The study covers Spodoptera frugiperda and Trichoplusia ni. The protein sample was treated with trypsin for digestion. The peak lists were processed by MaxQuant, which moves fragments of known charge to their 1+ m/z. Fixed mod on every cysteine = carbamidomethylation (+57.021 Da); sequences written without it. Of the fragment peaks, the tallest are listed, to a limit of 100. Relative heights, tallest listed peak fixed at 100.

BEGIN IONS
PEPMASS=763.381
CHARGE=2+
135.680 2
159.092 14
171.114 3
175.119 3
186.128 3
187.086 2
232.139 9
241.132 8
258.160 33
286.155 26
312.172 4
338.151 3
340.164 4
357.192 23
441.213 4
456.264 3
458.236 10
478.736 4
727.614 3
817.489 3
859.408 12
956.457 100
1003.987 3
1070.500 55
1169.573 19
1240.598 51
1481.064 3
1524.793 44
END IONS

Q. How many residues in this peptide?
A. 14 residues long.

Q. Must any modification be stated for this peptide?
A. No modifications to list.

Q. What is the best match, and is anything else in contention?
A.
- WVAVNPGGTWPEGR | 0.99

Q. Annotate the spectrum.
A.
m/z 159.092: immonium W
m/z 171.114: internal-VA
m/z 175.119: y1
m/z 232.139: y2
m/z 258.160: a2
m/z 286.155: b2
m/z 357.192: b3
m/z 441.213: y4-NH3
m/z 456.264: b4
m/z 458.236: y4
m/z 478.736: y9²⁺
m/z 859.408: y8
m/z 956.457: y9
m/z 1070.500: y10
m/z 1169.573: y11
m/z 1240.598: y12

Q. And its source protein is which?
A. Kelch domain-containing protein 3 (LOC126912705, A0A2H1V3W6, Spodoptera frugiperda), residues 218 to 231 (shared; other genes: 1).

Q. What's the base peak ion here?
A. What appears at m/z 956.457 is y9, namely the last 9 residues (PGGTWPEGR), charge 1+.

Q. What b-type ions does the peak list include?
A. b2, b3 and b4.